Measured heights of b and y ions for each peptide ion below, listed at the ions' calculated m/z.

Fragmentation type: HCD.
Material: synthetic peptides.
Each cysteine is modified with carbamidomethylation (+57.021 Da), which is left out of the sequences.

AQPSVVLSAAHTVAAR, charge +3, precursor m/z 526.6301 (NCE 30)
175.119 7 y1
200.103 51 b2
317.193 3 y3
327.688 1 y6++
416.262 5 y4
442.241 10 y9++
498.783 19 y10++
517.309 14 y5
548.317 28 y11++
597.851 25 y12++
641.367 25 y13++
654.368 19 y6
689.894 100 y14++
725.405 22 y7
796.442 13 y8
883.474 48 y9
996.559 35 y10
1095.627 16 y11
1194.695 2 y12
1281.727 2 y13

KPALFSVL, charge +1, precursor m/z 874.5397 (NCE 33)
226.155 39 b2
231.170 6 y2
297.192 51 b3
318.202 5 y3
410.276 100 b4
465.271 8 y4
557.345 90 b5
578.355 7 y5
644.377 65 b6
743.445 100 b7
746.445 23 y7

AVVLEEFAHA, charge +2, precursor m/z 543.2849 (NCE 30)
171.113 100 b2
227.114 48 y2
270.181 64 b3
298.151 18 y3
383.265 6 b4
408.698 6 y7++
445.219 20 y4
512.308 4 b5
574.262 29 y5
703.305 92 y6
816.389 99 y7
915.457 76 y8

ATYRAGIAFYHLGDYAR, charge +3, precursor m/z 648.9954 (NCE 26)
409.219 29 y3
416.209 57 y7++
497.741 14 y8++
581.268 100 y5
626.317 86 b11++
682.859 43 b12++
694.352 86 y6
768.883 29 b14++
804.436 29 b8
831.411 43 y7
951.505 43 b9
1114.568 57 b10

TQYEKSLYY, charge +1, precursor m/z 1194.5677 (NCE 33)
230.114 100 b2
393.177 56 b3
522.219 44 b4
650.314 11 b5
673.356 30 y5
737.346 65 b6
802.398 8 y6
850.430 34 b7
965.461 8 y7
1013.494 21 b8

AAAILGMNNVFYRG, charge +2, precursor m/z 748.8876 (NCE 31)
143.081 13 b2
214.119 58 b3
232.140 7 y2
327.203 44 b4
395.204 8 y3
440.287 4 b5
497.308 3 b6
542.272 18 y4
585.790 4 y10++
641.341 6 y5
642.332 2 y11++
755.383 7 y6
869.426 17 y7
1000.467 15 y8
1057.488 100 y9
1170.572 62 y10
1283.656 5 y11
1354.694 2 y12

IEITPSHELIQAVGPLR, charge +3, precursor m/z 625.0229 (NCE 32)
175.119 9 y1
193.132 2 y3++
243.134 100 b2
271.176 2 y5++
356.218 8 b3
385.256 11 y3
442.277 64 y4
454.230 5 b8++
457.266 5 b4
510.772 3 b9++
541.346 36 y5
567.314 1 b10++
612.383 48 y6
616.859 25 y11++
631.343 2 b11++
660.375 10 y12++
708.902 71 y13++
740.441 52 y7
759.425 35 y14++
778.409 11 b7
815.967 15 y15++
853.525 26 y8
880.489 15 y16++
907.452 9 b8
966.609 23 y9
1020.536 14 b9
1095.652 20 y10
1133.620 8 b10
1232.711 4 y11
1261.679 1 b11
1319.743 5 y12
1332.716 1 b12
1416.796 7 y13

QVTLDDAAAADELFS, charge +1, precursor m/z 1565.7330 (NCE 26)
672.320 23 b6
743.357 46 b7
814.394 83 b8
885.431 100 b9
956.468 57 b10
1071.495 70 b11
1200.538 84 b12
1313.622 80 b13
1460.690 35 b14

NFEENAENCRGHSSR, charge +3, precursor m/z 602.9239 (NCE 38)
175.119 23 y1
262.119 19 b2
262.151 6 y2
349.183 13 y3
350.186 4 y6++
391.161 11 b3
430.201 7 y7++
486.242 8 y4
487.223 31 y8++
543.263 22 y5
551.744 19 y9++
587.263 33 y10++
644.284 58 y11++
705.284 1 b6
708.805 86 y12++
773.310 100 b13++
846.861 9 y14++

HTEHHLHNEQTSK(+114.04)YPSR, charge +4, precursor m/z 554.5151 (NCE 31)
175.119 11 y1
180.106 10 y3++
239.114 9 b2
261.637 10 y4++
262.151 6 y2
321.641 8 b5++
359.204 100 y3
378.183 4 b6++
382.706 6 y5++
421.859 18 b10+++
426.222 7 y6++
455.541 9 b11+++
503.734 5 b8++
505.215 10 b4
522.267 71 y4
568.255 18 b9++
632.284 25 b10++
642.274 7 b5
682.808 13 b11++
693.331 6 y16+++
726.324 25 b12++
730.847 6 y11++
755.358 8 b6
764.405 25 y5
787.390 4 y12++
847.393 6 b13++
851.437 21 y6
952.485 9 y7

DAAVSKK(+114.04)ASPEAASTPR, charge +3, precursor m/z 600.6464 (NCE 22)
187.071 20 b2
258.108 43 b3
272.172 2 y2
357.177 25 b4
373.219 3 y3
414.714 100 y8++
443.243 3 b8++
444.209 4 b5
458.230 22 y9++
460.251 15 y4
486.759 22 b9++
531.289 21 y5
535.285 3 b10++
599.807 15 b11++
602.326 27 y6
614.818 3 y11++
635.325 14 b12++
670.844 12 b13++
678.865 9 y12++
714.360 3 b14++
722.381 76 y13++
731.368 8 y7
764.884 2 b15++
771.915 36 y14++
807.434 25 y15++
814.442 2 b7
828.421 56 y8
885.479 12 b8
915.453 11 y9
972.511 45 b9

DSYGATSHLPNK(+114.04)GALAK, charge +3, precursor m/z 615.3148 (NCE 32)
147.113 9 y1
203.066 12 b2
218.150 13 y2
331.234 6 y3
366.130 2 b3
402.271 2 y4
423.151 3 b4
456.767 7 y8++
459.293 8 y5
494.188 1 b5
513.309 1 y9++
581.838 12 y10++
625.354 11 y11++
675.878 16 y12++
701.430 3 y6
711.397 19 y13++
739.907 100 y14++
815.473 5 y7
819.327 2 b8
821.439 29 y15++
864.955 2 y16++
912.526 79 y8
1025.610 18 y9
1162.669 6 y10
1249.701 2 y11

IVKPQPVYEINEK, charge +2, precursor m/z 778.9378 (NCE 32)
147.113 8 y1
213.160 13 b2
276.155 6 y2
341.255 2 b3
390.198 13 y3
438.307 3 b4
496.258 3 y8++
503.282 13 y4
527.800 2 b9++
566.366 4 b5
608.814 12 y10++
632.325 11 y5
672.862 56 y11++
722.396 4 y12++
762.487 2 b7
795.388 18 y6
894.457 3 y7
991.509 84 y8
1054.593 4 b9
1119.568 3 y9
1167.677 2 b10
1216.621 100 y10
1281.720 2 b11
1344.716 8 y11